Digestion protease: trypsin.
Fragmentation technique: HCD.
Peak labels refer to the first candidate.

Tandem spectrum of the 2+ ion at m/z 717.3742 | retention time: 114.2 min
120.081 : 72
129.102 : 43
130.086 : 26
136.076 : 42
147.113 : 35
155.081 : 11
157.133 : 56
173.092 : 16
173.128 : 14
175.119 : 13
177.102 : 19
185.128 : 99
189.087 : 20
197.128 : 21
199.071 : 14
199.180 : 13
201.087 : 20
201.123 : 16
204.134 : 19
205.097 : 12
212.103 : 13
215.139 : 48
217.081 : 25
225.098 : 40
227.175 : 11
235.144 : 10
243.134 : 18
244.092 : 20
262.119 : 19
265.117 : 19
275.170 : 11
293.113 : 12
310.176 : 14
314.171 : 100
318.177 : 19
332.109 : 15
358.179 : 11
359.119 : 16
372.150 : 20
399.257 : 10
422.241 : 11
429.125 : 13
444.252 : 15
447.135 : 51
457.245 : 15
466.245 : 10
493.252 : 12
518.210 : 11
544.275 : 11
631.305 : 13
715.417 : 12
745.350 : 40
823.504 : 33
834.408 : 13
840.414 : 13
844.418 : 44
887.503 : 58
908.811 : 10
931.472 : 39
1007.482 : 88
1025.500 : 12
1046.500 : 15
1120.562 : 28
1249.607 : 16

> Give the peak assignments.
[(120.081, "F immonium"), (129.102, "y1-H2O"), (130.086, "y1-NH3"), (136.076, "Y immonium"), (147.113, "y1"), (157.133, "a2"), (173.092, "int(AE-CO)"), (185.128, "b2"), (201.087, "int(AE)"), (215.139, "int(EI-CO)"), (243.134, "int(EI)"), (310.176, "y2"), (314.171, "b3"), (457.245, "y3"), (544.275, "y4"), (631.305, "y5"), (745.350, "y6"), (844.418, "y7"), (1007.482, "y8"), (1120.562, "y9"), (1249.607, "y10")]

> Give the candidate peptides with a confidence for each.
LAEIYVNSSFYK (very high)

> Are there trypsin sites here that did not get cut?
It has none.

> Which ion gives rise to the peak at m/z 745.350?
The signal at m/z 745.350 is annotated y6: the last 6 residues (NSSFYK), charge 1+.